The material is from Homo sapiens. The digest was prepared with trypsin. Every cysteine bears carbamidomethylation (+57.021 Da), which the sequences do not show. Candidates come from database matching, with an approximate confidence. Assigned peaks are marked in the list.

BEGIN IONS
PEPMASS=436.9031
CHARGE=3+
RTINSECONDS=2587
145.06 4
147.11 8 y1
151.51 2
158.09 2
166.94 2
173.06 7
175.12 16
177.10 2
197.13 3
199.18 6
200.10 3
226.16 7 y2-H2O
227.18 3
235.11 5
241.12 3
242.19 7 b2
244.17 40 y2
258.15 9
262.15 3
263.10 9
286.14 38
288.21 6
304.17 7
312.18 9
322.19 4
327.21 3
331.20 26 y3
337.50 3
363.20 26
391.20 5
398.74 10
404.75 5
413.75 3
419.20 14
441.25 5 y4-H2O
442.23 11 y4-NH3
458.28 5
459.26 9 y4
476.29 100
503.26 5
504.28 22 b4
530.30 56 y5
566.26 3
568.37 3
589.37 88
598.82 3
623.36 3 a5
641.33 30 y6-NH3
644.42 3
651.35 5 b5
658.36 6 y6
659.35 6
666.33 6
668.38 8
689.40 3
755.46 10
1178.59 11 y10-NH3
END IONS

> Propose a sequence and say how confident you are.
LKFDFQAQSPK (99%)
Looks chimeric with: DGLILTSR [z=2] - b2 173.06, y1 175.12, y2 262.15, b3 286.14, y3 363.20, y4 476.29, y5 589.37